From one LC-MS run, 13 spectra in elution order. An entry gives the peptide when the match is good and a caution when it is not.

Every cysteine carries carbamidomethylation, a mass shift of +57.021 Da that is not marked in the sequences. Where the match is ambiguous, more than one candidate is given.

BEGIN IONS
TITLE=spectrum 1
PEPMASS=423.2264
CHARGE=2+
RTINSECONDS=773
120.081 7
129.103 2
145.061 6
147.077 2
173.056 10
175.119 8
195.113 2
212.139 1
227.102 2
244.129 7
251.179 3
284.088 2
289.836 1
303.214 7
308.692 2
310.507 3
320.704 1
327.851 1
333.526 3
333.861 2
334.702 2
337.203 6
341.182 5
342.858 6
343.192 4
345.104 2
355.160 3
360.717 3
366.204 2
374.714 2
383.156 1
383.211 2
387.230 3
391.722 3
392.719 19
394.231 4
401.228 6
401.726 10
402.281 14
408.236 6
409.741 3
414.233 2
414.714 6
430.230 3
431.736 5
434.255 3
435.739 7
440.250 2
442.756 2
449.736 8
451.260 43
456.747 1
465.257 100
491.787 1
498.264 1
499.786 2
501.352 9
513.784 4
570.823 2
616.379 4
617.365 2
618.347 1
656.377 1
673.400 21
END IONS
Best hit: (carb)-EGDVVKR
Est. probability: 85%
Interpreted peaks: 175.119 y1; 303.214 y2; 402.281 y3; 501.352 y4; 251.179 y4++; 616.379 y5; 308.692 y5++; 673.400 y6; 337.203 y6++; 173.056 b1; 345.104 b3; 656.377 y6-NH3; 145.061 a1; 414.714 precursor-NH3++

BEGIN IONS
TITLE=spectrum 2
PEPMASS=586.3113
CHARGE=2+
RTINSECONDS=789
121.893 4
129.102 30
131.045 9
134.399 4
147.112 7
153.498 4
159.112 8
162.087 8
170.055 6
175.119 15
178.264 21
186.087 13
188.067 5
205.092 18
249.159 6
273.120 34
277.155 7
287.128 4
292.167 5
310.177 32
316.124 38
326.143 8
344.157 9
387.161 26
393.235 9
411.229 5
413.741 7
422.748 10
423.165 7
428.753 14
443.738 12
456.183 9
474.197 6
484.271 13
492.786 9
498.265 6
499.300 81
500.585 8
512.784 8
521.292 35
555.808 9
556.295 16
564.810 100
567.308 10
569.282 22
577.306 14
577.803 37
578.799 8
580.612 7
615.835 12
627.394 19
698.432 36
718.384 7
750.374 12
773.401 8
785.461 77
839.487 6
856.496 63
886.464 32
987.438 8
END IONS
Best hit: (carb)-SGQASAKPNLR
Est. probability: 90%
Interpreted peaks: 175.119 y1; 499.300 y4; 627.394 y5; 698.432 y6; 785.461 y7; 393.235 y7++; 856.496 y8; 428.753 y8++; 492.786 y9++; 521.292 y10++; 131.045 b1; 188.067 b2; 316.124 b3; 387.161 b4; 474.197 b5; 484.271 y9-NH3++; 512.784 y10-NH3++; 170.055 b2-H2O; 456.183 b5-H2O; 577.306 precursor-H2O++; 577.803 precursor-NH3++; 186.087 GQ internal; 344.157 GQAS internal

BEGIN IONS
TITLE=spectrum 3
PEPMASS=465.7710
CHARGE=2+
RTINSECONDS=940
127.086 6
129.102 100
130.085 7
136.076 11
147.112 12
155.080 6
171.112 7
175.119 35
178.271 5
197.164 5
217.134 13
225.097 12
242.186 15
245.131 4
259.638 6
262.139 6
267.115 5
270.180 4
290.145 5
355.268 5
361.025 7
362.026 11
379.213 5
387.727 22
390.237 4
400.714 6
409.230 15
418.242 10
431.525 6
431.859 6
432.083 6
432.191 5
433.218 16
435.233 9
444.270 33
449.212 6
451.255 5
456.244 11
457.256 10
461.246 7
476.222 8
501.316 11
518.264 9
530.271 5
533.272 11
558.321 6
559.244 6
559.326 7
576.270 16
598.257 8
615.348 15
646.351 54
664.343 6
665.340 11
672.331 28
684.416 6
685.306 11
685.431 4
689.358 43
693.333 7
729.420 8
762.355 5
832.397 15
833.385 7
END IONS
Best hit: LKLDK(carb)DR
Est. probability: 90%
Interpreted peaks: 175.119 y1; 290.145 y2; 461.246 y3; 576.270 y4; 689.358 y5; 409.230 y6++; 242.186 b2; 355.268 b3; 559.244 y4-NH3; 672.331 y5-NH3; 400.714 y6-NH3++; 457.256 precursor-NH3++

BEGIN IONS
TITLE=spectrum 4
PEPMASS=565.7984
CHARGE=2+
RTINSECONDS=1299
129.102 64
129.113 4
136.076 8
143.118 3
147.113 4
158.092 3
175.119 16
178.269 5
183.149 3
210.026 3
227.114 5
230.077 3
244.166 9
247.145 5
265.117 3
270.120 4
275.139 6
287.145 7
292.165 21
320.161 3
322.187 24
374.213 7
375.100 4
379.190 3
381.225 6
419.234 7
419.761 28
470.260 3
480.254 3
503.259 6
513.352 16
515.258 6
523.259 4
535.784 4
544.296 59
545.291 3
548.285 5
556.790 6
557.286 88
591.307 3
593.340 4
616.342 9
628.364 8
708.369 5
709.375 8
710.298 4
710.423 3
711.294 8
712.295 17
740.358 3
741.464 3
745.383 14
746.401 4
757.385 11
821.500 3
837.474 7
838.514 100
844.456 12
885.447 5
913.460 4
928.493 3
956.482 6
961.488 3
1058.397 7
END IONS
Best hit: (carb)-SRVEIEQAR
Est. probability: 65%
Interpreted peaks: 175.119 y1; 374.213 y3; 503.259 y4; 616.342 y5; 745.383 y6; 844.456 y7; 287.145 b2; 515.258 b4; 757.385 b6; 379.190 b6++; 885.447 b7; 956.482 b8; 158.092 y1-NH3; 270.120 b2-NH3; 740.358 b6-NH3; 556.790 precursor-H2O++; 557.286 precursor-NH3++; 129.113 Imm-R

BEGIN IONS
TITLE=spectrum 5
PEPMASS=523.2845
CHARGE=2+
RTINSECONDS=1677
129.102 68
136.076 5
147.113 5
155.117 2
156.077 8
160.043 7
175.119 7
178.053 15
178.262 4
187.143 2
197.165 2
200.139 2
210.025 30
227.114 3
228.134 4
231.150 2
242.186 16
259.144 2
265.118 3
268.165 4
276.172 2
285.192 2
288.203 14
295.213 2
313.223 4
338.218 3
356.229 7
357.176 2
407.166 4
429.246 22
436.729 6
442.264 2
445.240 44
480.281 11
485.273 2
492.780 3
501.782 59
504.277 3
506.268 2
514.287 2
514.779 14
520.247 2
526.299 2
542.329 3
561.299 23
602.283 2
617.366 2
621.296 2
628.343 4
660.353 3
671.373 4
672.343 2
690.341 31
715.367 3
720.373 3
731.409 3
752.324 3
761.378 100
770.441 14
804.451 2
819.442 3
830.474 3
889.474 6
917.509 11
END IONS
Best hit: (carb)-LKAEGSEIR
Est. probability: 90%
Interpreted peaks: 175.119 y1; 288.203 y2; 504.277 y4; 561.299 y5; 690.341 y6; 761.378 y7; 889.474 y8; 445.240 y8++; 285.192 b2; 356.229 b3; 485.273 b4; 436.729 y8-NH3++; 268.165 b2-NH3; 338.218 b3-H2O; 129.102 a1; 200.139 KA internal

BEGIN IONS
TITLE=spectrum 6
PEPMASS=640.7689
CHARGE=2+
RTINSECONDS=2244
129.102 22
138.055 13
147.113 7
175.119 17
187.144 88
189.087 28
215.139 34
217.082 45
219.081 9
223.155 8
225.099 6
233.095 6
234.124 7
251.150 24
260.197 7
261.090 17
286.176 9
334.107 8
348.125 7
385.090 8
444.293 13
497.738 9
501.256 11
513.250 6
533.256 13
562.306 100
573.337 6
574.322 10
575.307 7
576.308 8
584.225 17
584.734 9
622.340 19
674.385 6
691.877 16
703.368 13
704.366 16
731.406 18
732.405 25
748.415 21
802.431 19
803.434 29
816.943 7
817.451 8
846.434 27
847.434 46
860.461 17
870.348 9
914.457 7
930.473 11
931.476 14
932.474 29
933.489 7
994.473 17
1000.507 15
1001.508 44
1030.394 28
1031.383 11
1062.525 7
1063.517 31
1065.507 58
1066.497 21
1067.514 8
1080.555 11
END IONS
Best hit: LHCFQCCGAK
Est. probability: 70%
Interpreted peaks: 147.113 y1; 870.348 y7; 1030.394 y8; 584.225 y9++; 251.150 b2; 129.102 y1-H2O; 223.155 a2

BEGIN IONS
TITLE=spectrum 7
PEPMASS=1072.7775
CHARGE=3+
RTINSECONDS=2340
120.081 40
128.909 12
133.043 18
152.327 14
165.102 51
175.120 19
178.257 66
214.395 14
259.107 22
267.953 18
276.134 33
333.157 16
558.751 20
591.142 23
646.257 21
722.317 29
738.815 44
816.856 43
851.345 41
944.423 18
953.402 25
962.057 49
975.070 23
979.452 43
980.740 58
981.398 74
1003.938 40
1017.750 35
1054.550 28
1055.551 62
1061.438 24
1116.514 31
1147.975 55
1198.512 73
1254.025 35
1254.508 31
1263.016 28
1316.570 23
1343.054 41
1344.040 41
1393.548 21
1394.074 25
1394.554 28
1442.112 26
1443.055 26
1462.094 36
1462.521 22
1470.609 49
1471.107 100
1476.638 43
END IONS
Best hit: FQGPTCETCQTCLGVCAEHKECVQCR with an M+1 precursor
Est. probability: 99%
Interpreted peaks: 175.120 y1; 722.317 y5; 851.345 y6; 979.452 y7; 1116.514 y8; 558.751 y8++; 1316.570 y10; 1476.638 y11; 738.815 y11++; 816.856 y13++; 953.402 y15++; 1003.938 y16++; 1147.975 y18++; 1198.512 y19++; 1263.016 y20++; 1343.054 y21++; 1393.548 y22++; 1442.112 y23++; 1470.609 y24++; 980.740 y24+++; 276.134 b2; 333.157 b3; 944.423 y15-H2O++; 1254.025 y20-H2O++; 1254.508 y20-NH3++; 1462.094 y24-NH3++; 259.107 b2-NH3; 120.081 Imm-F; 133.043 Imm-C(cam); 1471.107 y24++ M+1

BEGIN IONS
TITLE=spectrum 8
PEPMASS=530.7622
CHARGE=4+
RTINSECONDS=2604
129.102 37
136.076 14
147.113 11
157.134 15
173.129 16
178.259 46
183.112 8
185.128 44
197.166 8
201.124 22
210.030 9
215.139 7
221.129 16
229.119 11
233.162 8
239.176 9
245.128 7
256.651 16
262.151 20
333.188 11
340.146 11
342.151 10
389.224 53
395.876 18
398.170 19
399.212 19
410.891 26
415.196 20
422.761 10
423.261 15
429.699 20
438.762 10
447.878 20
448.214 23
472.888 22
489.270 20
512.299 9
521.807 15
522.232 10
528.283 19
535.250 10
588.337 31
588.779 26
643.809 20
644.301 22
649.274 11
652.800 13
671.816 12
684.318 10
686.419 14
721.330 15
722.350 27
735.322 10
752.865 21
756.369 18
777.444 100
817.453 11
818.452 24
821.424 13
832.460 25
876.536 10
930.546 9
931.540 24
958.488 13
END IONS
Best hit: KDGNISSIQSMHVGEFNQK with an M+1 precursor
Est. probability: 99%
Interpreted peaks: 147.113 y1; 722.350 y6; 821.424 y7; 958.488 y8; 588.779 y10++; 652.800 y11++; 752.865 y13++; 415.196 b4; 528.283 b5; 129.102 y1-H2O; 643.809 y11-H2O++; 644.301 y11-NH3++; 398.170 b4-NH3; 399.212 b8-H2O++

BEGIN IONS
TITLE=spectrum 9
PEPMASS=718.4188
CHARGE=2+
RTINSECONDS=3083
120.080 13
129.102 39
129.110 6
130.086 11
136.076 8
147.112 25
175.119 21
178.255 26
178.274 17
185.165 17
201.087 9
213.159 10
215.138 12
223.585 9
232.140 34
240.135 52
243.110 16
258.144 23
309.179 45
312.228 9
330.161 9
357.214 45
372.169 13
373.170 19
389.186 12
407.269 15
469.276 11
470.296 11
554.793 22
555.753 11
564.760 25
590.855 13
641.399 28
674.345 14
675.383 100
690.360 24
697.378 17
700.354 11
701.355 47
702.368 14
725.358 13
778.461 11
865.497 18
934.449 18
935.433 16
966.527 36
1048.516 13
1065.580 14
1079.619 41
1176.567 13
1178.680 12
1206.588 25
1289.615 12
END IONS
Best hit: (carb)-TIVITSHPGQIVK
Est. probability: 90%
Interpreted peaks: 147.112 y1; 641.399 y6; 778.461 y7; 865.497 y8; 966.527 y9; 1079.619 y10; 1178.680 y11; 258.144 b2; 357.214 b3; 470.296 b4; 129.102 y1-H2O; 130.086 y1-NH3; 240.135 b2-H2O

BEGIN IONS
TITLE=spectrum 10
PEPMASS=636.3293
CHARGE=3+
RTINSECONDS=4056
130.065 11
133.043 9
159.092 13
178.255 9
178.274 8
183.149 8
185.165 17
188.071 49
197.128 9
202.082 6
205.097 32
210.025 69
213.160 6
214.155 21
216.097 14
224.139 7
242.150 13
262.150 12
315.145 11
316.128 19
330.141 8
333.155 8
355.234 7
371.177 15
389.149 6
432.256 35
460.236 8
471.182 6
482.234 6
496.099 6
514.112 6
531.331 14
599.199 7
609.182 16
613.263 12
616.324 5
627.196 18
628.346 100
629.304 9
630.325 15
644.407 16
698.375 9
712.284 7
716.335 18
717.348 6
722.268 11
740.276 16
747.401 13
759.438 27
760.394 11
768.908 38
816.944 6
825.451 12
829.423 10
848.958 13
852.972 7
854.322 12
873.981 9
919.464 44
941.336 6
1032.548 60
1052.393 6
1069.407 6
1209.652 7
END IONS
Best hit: CPLPRPWK(carb)LSFSYGR
Est. probability: 75%
Interpreted peaks: 482.234 y4; 629.304 y5; 716.335 y6; 829.423 y7; 768.908 y12++; 825.451 y13++; 873.981 y14++; 371.177 b3; 760.394 y12-NH3++; 816.944 y13-NH3++; 133.043 a1; 630.325 precursor-H2O+++; 159.092 Imm-W

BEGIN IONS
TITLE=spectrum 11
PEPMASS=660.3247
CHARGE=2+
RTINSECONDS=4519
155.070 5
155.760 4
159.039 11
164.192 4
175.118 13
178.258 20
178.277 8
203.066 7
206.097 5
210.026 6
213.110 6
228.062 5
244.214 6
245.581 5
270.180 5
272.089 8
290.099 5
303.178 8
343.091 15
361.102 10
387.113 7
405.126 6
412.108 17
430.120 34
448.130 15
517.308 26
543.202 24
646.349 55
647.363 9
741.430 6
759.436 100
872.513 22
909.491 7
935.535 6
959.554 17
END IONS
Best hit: (carb)-DSDSILETLQR
Est. probability: 90%
Interpreted peaks: 175.118 y1; 303.178 y2; 517.308 y4; 646.349 y5; 759.436 y6; 872.513 y7; 959.554 y8; 159.039 b1; 361.102 b3; 448.130 b4; 741.430 y6-H2O; 228.062 b2-H2O; 343.091 b3-H2O; 430.120 b4-H2O; 543.202 b5-H2O; 203.066 SD internal; 272.089 SDS-H2O internal; 290.099 SDS internal

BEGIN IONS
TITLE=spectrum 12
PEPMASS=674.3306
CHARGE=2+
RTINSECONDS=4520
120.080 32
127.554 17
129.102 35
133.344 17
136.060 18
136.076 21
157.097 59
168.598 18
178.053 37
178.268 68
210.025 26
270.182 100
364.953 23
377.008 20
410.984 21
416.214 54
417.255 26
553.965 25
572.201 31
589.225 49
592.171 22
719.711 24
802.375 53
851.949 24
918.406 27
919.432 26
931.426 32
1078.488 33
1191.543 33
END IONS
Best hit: (carb)-LLFEGAGSNPGDK
Est. probability: 40%
Interpreted peaks: 416.214 y4; 802.375 y9; 931.426 y10; 1078.488 y11; 1191.543 y12; 157.097 b1; 270.182 b2; 417.255 b3; 129.102 a1; 120.080 Imm-F

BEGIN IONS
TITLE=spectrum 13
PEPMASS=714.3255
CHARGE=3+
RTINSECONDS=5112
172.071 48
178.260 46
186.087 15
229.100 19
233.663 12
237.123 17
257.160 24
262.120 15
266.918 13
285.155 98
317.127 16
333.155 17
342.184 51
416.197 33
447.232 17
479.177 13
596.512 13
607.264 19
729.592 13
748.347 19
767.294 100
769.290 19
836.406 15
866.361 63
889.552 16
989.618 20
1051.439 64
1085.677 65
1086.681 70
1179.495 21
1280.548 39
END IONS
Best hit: (carb)-GALMANFLTQGQVCCNGTR
Est. probability: 85%
Interpreted peaks: 447.232 y4; 607.264 y5; 767.294 y6; 866.361 y7; 1051.439 y9; 1179.495 y10; 1280.548 y11; 172.071 b2; 285.155 b3; 416.197 b4; 748.347 b7; 257.160 a3; 186.087 AN internal; 262.120 NF internal; 317.127 MAN internal; 333.155 ANF internal

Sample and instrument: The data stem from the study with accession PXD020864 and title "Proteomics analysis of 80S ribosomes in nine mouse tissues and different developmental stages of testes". The analysed material came from Mus musculus. Recorded for this sample: material: kidney; time: adult; extract: 80S ribosome (monosome) proteins. The enzyme used for digestion was trypsin. MS instrument: Orbitrap Fusion Lumos | fragmentation: HCD.